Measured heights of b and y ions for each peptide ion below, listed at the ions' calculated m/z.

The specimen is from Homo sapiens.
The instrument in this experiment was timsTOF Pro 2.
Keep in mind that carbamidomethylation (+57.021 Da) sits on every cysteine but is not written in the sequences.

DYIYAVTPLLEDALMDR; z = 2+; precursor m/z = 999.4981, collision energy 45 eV
279.098; 28 <b2>
392.182; 46 <b3>
555.245; 100 <b4>
605.308; 40 <y5>
626.282; 34 <b5>
720.334; 35 <y6>
725.350; 86 <b6>
826.398; 27 <b7>
849.377; 13 <y7>
962.461; 18 <y8>
1036.535; 4 <b9>
1075.545; 17 <y9>
1172.598; 67 <y10>
1273.646; 30 <y11>
1372.714; 16 <y12>
1443.751; 34 <y13>

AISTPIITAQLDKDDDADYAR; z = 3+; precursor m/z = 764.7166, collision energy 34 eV
409.219; 26 <y3>
413.172; 16 <y7(2+)>
524.246; 24 <y4>
534.733; 42 <y9(2+)>
710.310; 24 <y6>
748.337; 43 <y13(2+)>
797.477; 31 <b8>
798.860; 45 <y14(2+)>
855.402; 36 <y15(2+)>
884.952; 30 <b17(2+)>
911.945; 49 <y16(2+)>
960.471; 100 <y17(2+)>
996.572; 28 <b10>
1054.511; 37 <y19(2+)>
1068.459; 16 <y9>

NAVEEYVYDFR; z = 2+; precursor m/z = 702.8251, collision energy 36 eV
285.156; 100 <b3>
322.187; 94 <y2>
414.198; 65 <b4>
437.214; 87 <y3>
600.278; 61 <y4>
699.346; 87 <y5>
706.304; 69 <b6>
862.409; 79 <y6>
991.452; 73 <y7>
1120.495; 79 <y8>

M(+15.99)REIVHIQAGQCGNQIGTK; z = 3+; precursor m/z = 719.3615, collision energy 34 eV
512.274; 88 <b8(2+)>
546.270; 35 <b4>
576.303; 90 <b10(2+)>
640.332; 100 <b11(2+)>
645.339; 52 <b5>
687.843; 81 <y13(2+)>
720.348; 42 <b12(2+)>
782.398; 63 <b6>
1005.478; 51 <y9>
1062.500; 79 <y10>
1133.537; 55 <y11>